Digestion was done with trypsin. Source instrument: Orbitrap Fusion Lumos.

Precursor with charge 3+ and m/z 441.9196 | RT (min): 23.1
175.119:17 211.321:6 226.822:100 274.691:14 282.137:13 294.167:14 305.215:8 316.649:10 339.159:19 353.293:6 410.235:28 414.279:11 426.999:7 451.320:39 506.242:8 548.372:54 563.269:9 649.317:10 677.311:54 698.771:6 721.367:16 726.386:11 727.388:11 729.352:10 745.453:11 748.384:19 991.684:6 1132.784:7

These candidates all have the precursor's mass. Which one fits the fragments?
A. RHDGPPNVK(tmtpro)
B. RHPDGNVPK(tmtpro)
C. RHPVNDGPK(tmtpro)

It's B: RHPDGNVPK(tmtpro). For the b and y ions, the match counts are 4 for A, 9 for B and 4 for C.

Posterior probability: 99%
Peaks accounted for:
m/z 274.691: y2^2
m/z 282.137: b5^2
m/z 294.167: b2
m/z 305.215: tag ion
m/z 339.159: b6^2
m/z 451.320: y1
m/z 506.242: b4
m/z 548.372: y2
m/z 563.269: b5
m/z 649.317: a6
m/z 677.311: b6